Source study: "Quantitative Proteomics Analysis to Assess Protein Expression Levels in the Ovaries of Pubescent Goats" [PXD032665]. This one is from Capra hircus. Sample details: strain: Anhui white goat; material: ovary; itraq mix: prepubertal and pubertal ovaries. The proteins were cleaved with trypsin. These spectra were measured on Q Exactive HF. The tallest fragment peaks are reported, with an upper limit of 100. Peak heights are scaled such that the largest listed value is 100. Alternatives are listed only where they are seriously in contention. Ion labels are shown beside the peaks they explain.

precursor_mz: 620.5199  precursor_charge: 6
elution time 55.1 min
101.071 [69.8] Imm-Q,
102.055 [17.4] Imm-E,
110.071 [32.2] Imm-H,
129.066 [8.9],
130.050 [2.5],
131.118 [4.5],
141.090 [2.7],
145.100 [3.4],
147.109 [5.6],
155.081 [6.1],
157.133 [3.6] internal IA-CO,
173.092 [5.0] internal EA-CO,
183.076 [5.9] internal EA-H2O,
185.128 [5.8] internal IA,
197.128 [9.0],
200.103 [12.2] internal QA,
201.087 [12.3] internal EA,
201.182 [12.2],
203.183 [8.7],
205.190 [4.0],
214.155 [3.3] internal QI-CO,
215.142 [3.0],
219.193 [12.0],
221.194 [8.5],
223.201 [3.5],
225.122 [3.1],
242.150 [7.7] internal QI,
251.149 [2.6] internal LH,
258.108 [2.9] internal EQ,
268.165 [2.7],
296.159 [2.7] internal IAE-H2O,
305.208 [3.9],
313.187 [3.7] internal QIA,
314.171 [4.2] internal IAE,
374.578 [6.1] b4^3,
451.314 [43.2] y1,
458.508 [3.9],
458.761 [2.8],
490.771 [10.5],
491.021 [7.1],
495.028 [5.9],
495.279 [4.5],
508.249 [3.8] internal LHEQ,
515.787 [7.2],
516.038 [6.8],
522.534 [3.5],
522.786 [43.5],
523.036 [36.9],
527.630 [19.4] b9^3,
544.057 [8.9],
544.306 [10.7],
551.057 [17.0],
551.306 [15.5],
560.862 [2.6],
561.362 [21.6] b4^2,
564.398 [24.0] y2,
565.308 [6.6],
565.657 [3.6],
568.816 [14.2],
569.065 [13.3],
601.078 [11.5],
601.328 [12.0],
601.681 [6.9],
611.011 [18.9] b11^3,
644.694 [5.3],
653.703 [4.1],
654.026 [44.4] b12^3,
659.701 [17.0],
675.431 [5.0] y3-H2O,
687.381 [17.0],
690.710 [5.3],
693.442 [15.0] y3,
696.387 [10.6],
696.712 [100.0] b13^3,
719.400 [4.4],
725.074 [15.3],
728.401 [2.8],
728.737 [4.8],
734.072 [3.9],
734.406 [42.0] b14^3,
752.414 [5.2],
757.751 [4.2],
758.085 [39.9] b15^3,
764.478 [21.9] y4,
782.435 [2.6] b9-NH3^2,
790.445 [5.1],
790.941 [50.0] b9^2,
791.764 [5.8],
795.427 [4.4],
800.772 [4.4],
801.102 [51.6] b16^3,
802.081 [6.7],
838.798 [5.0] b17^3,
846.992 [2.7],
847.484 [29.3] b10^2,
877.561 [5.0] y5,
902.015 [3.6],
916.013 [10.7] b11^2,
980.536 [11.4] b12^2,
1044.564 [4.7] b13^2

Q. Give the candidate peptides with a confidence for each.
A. (+304.21)-RK(+304.21)LDGEASDLHEQIAELQAQIAELK(+304.21)
Certainty: 0.99
Alternatives: none close